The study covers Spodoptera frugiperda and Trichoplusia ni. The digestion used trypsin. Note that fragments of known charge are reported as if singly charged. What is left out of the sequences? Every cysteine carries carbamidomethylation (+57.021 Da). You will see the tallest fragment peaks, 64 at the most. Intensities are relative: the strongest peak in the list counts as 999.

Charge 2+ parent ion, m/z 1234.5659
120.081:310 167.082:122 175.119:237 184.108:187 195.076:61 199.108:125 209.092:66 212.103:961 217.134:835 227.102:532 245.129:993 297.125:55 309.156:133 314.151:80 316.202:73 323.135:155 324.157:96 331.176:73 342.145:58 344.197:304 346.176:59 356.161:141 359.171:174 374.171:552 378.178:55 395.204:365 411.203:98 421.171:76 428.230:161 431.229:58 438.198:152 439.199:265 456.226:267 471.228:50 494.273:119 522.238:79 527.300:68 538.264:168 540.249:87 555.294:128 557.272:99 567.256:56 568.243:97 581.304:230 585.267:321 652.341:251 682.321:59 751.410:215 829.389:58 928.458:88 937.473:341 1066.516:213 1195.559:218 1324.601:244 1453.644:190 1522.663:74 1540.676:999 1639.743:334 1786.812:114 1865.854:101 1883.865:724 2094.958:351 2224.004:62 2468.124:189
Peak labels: 175.12 y1, 395.20 y3, 494.27 y4, 581.30 y5, 652.34 y6, 751.41 y7, 937.47 y9, 1066.52 y10, 1195.56 y11, 1324.60 y12, 1453.64 y13, 1540.68 y14, 1639.74 y15, 1786.81 y16, 1883.87 y17, 2094.96 y19, 2224.00 y20, 245.13 b2, 374.17 b3, 471.23 b4, 585.27 b5, 682.32 b6, 829.39 b7, 928.46 b8, 378.18 y3-NH3, 1522.66 y14-H2O, 1865.85 y17-H2O, 356.16 b3-H2O, 567.26 b5-H2O, 568.24 b5-NH3, 217.13 a2, 346.18 a3, 557.27 a5, 2468.12 precursor, 184.11 internal-PN-CO, 199.11 internal-PE-CO, 209.09 internal-PE-H2O, 212.10 internal-PN, 227.10 internal-PE, 309.16 internal-PNP, 324.16 internal-PEP, 344.20 internal-PFV, 359.17 internal-NPF, 431.23 internal-PFVS, 438.20 internal-PEPN, 456.23 internal-PNPF, 555.29 internal-PNPFV, 120.08 imm F
Likeliest peptide: FPEPNPFVSEEEEGEVASVGYR
Confidence: high
Theoretical neutral mass: 2467.1179 Da; Mass error: -0.3 ppm; Cleavages seen: 18 of 21; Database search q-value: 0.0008; Measured neutral mass: 2467.117 Da